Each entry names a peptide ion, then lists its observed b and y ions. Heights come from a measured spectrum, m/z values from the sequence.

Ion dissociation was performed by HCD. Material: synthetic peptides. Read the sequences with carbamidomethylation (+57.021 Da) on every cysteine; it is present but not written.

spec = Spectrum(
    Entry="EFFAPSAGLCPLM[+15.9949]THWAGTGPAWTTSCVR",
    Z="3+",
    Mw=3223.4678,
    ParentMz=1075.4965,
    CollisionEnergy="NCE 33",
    msms=[
    (175.119,14,"y1+"),
    (274.187,3,"y2+"),
    (277.118,100,"b2+"),
    (424.187,53,"b3+"),
    (495.224,6,"b4+"),
    (521.250,10,"y4+"),
    (539.261,3,"y9++"),
    (622.298,10,"y5+"),
    (723.345,22,"y6+"),
    (843.894,5,"y15++"),
    (909.425,12,"y7+"),
    (967.935,3,"y17++"),
    (980.462,6,"y8+"),
    (1073.004,26,"y19++"),
    (1077.515,17,"y9+"),
    (1134.536,24,"y10+"),
    (1153.019,12,"y20++"),
    (1209.561,6,"y21++"),
    (1235.584,9,"y11+"),
    (1238.072,15,"y22++"),
    (1273.590,6,"y23++"),
    (1292.605,32,"y12+"),
    (1317.107,8,"y24++"),
    (1363.642,39,"y13+"),
    (1365.633,34,"y25++"),
    (1401.151,6,"y26++"),
    (1549.722,23,"y14+"),
    (1686.781,9,"y15+"),
    (1787.828,5,"y16+")
]
)

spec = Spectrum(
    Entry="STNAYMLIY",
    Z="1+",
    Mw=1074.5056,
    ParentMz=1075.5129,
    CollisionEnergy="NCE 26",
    msms=[
    (295.165,5,"y2+"),
    (374.167,32,"b4+"),
    (537.230,37,"b5+"),
    (539.290,3,"y4+"),
    (668.271,55,"b6+"),
    (781.355,100,"b7+"),
    (894.439,96,"b8+")
]
)

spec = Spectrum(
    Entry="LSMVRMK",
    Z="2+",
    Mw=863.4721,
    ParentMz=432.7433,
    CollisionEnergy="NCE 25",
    msms=[
    (147.113,6,"y1+"),
    (201.123,25,"b2+"),
    (278.153,3,"y2+"),
    (294.170,1,"b5++"),
    (332.164,2,"b3+"),
    (332.685,24,"y5++"),
    (376.201,40,"y6++"),
    (431.232,1,"b4+"),
    (434.254,11,"y3+"),
    (533.323,26,"y4+"),
    (587.333,4,"b5+"),
    (664.363,79,"y5+"),
    (718.374,6,"b6+"),
    (751.395,100,"y6+")
]
)

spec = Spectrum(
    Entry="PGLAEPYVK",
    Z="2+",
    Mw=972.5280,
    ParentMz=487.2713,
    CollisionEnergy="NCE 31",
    msms=[
    (147.113,36,"y1+"),
    (155.081,76,"b2+"),
    (246.181,19,"y2+"),
    (268.166,37,"b3+"),
    (339.203,15,"b4+"),
    (409.245,4,"y3+"),
    (468.245,35,"b5+"),
    (506.297,70,"y4+"),
    (565.298,8,"b6+"),
    (635.340,16,"y5+"),
    (706.377,60,"y6+"),
    (728.361,22,"b7+"),
    (819.461,36,"y7+"),
    (827.430,7,"b8+"),
    (876.483,100,"y8+")
]
)

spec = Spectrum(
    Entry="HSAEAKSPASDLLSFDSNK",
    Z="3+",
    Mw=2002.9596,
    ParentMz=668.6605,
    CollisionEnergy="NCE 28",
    msms=[
    (147.113,20,"y1+"),
    (225.098,52,"b2+"),
    (261.156,7,"y2+"),
    (296.135,4,"b3+"),
    (348.188,34,"y3+"),
    (356.175,3,"b7++"),
    (404.701,5,"b8++"),
    (425.178,17,"b4+"),
    (440.220,21,"b9++"),
    (463.215,17,"y4+"),
    (483.736,11,"b10++"),
    (496.215,31,"b5+"),
    (541.249,45,"b11++"),
    (597.791,61,"b12++"),
    (598.793,4,"y11++"),
    (610.283,21,"y5+"),
    (624.310,38,"b6+"),
    (647.320,69,"y12++"),
    (654.333,37,"b13++"),
    (690.836,23,"y13++"),
    (697.315,100,"y6+"),
    (697.849,11,"b14++"),
    (711.342,26,"b7+"),
    (754.883,15,"y14++"),
    (790.402,10,"y15++"),
    (810.399,91,"y7+"),
    (828.897,29,"b16++"),
    (854.923,6,"y16++"),
    (890.442,61,"y17++"),
    (923.483,27,"y8+"),
    (933.958,43,"y18++"),
    (1038.510,23,"y9+"),
    (1125.542,38,"y10+"),
    (1196.579,16,"y11+"),
    (1293.632,22,"y12+"),
    (1380.664,13,"y13+")
]
)

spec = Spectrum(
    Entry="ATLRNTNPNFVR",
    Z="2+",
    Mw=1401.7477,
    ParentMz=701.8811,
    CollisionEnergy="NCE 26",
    msms=[
    (173.092,8,"b2+"),
    (175.119,100,"y1+"),
    (274.187,11,"y2+"),
    (421.256,6,"y3+"),
    (442.277,22,"b4+"),
    (491.757,22,"b9++"),
    (559.297,8,"y9++"),
    (565.291,37,"b10++"),
    (614.825,6,"b11++"),
    (615.839,13,"y10++"),
    (632.352,58,"y5+"),
    (657.368,12,"b6+"),
    (746.394,17,"y6+"),
    (771.411,52,"b7+"),
    (847.442,21,"y7+"),
    (961.485,39,"y8+"),
    (982.506,22,"b9+"),
    (1129.575,19,"b10+"),
    (1228.643,49,"b11+")
]
)

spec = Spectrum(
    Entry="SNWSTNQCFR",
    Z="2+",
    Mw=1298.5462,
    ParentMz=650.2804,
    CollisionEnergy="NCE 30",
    msms=[
    (175.119,9,"y1+"),
    (202.082,30,"b2+"),
    (322.187,7,"y2+"),
    (388.162,9,"b3+"),
    (475.194,1,"b4+"),
    (482.218,15,"y3+"),
    (549.743,7,"y8++"),
    (576.241,1,"b5+"),
    (610.277,14,"y4+"),
    (690.284,1,"b6+"),
    (724.320,26,"y5+"),
    (825.367,51,"y6+"),
    (912.399,100,"y7+"),
    (1098.479,32,"y8+")
]
)

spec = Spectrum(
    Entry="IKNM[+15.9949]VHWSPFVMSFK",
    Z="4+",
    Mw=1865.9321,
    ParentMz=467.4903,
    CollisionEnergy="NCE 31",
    msms=[
    (147.113,47,"y1+"),
    (242.186,5,"b2+"),
    (256.630,5,"y4++"),
    (294.181,33,"y2+"),
    (338.173,3,"b8+++"),
    (381.213,64,"y3+"),
    (463.239,8,"b7++"),
    (506.755,86,"b8++"),
    (512.254,100,"y4+"),
    (555.282,34,"b9++"),
    (602.333,4,"b5+"),
    (611.322,43,"y5+"),
    (628.816,34,"b10++"),
    (678.350,10,"b11++")
]
)

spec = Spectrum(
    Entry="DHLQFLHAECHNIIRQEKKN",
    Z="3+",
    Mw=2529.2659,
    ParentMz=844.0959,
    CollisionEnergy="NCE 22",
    msms=[
    (253.093,100,"b2+"),
    (261.156,51,"y2+"),
    (366.177,64,"b3+"),
    (494.236,30,"b4+"),
    (641.304,38,"b5+"),
    (720.380,25,"y11++"),
    (751.833,32,"b12++"),
    (754.388,36,"b6+"),
    (820.420,69,"y13++"),
    (888.950,84,"y14++"),
    (942.968,17,"b15++"),
    (945.492,68,"y15++"),
    (1019.026,84,"y16++"),
    (1071.519,46,"b17++"),
    (1083.055,86,"y17++"),
    (1139.597,93,"y18++")
]
)

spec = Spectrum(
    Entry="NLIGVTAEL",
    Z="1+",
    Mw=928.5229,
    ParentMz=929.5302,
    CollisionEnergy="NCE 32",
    msms=[
    (228.134,100,"b2+"),
    (261.145,11,"y2+"),
    (341.218,71,"b3+"),
    (398.240,84,"b4+"),
    (433.229,8,"y4+"),
    (497.308,26,"b5+"),
    (532.298,4,"y5+"),
    (598.356,10,"b6+"),
    (669.393,6,"b7+"),
    (702.403,7,"y7+")
]
)

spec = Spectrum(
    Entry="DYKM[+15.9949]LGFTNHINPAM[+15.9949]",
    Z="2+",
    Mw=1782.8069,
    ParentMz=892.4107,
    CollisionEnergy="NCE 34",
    msms=[
    (166.053,32,"y1+"),
    (237.090,22,"y2+"),
    (334.143,100,"y3+"),
    (407.193,19,"b3+"),
    (448.186,26,"y4+"),
    (554.228,7,"b4+"),
    (667.312,11,"b5+"),
    (668.821,8,"b11++"),
    (698.329,10,"y6+"),
    (724.333,5,"b6+"),
    (725.843,15,"b12++"),
    (753.366,10,"y13++"),
    (774.369,7,"b13++"),
    (913.420,10,"y8+"),
    (1117.510,19,"y10+"),
    (1230.594,7,"y11+"),
    (1336.635,9,"b11+"),
    (1450.678,6,"b12+")
]
)

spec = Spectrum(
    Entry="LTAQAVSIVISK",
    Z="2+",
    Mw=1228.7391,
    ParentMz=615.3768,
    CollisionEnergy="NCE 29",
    msms=[
    (147.113,26,"y1+"),
    (215.139,58,"b2+"),
    (234.145,42,"y2+"),
    (286.176,8,"b3+"),
    (347.229,30,"y3+"),
    (414.235,15,"b4+"),
    (446.297,51,"y4+"),
    (472.792,13,"y9++"),
    (485.272,9,"b5+"),
    (508.311,9,"y10++"),
    (559.381,25,"y5+"),
    (584.340,11,"b6+"),
    (646.413,79,"y6+"),
    (745.482,73,"y7+"),
    (784.456,5,"b8+"),
    (816.519,100,"y8+"),
    (944.578,42,"y9+"),
    (1015.615,85,"y10+"),
    (1116.662,19,"y11+")
]
)

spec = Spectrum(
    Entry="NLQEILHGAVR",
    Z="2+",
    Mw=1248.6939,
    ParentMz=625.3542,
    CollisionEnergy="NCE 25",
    msms=[
    (175.119,39,"y1+"),
    (228.134,18,"b2+"),
    (274.187,8,"y2+"),
    (356.193,47,"b3+"),
    (402.246,66,"y4+"),
    (485.235,57,"b4+"),
    (511.791,81,"y9++"),
    (539.305,94,"y5+"),
    (568.333,38,"y10++"),
    (598.320,36,"b5+"),
    (652.389,92,"y6+"),
    (765.473,71,"y7+"),
    (848.462,17,"b7+"),
    (894.516,100,"y8+"),
    (1022.574,60,"y9+"),
    (1075.589,15,"b10+")
]
)